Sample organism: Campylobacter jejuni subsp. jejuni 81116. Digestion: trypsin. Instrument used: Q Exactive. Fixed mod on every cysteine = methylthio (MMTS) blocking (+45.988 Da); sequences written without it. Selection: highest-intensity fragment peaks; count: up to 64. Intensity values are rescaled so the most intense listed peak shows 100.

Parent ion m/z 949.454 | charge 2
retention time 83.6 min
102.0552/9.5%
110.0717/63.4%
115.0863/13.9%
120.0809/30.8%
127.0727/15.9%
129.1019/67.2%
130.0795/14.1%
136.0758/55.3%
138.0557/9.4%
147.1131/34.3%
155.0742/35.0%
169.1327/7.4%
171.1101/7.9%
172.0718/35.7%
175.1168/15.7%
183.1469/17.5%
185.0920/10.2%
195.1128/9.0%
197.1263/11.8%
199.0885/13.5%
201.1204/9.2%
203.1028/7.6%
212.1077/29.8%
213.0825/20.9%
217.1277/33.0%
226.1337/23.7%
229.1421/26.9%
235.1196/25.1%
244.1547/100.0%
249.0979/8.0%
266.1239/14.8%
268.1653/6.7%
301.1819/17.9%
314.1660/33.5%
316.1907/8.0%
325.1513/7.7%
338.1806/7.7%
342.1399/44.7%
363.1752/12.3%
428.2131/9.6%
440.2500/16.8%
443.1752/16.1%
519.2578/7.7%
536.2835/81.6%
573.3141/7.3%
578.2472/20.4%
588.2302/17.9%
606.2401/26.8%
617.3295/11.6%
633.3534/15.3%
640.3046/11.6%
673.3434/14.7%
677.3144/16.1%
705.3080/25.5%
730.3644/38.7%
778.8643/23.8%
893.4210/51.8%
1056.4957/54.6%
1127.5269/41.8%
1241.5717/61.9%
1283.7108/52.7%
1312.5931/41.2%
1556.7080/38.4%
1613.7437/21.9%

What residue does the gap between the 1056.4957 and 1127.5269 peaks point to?
They sit 71.0312 apart, and that matches alanine (A) (residue mass 71.0371).

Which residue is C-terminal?
Arginine, written R.

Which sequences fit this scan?
GNLGPFANAYYGHPTYR (prob. 99%)

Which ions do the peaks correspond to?
110.0717,immonium H
120.0809,immonium F
136.0758,immonium Y
172.0718,b2
175.1168,y1
235.1196,int HP
268.1653,int LGP
325.1513,b4-NH3
338.1806,y2
519.2578,y4-NH3
536.2835,y4
640.3046,b7-NH3
673.3434,y5
730.3644,y6
778.8643,y13^2+
893.4210,y7
1056.4957,y8
1127.5269,y9
1241.5717,y10
1312.5931,y11
1556.7080,y13
1613.7437,y14

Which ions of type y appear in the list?
y1, y2, y4, y5, y6, y7, y8, y9, y10, y11, y13 and y14.

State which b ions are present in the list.
b2.

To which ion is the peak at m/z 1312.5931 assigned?
Assignment for m/z 1312.5931: y11, i.e. the last 11 residues (ANAYYGHPTYR), charge 1+.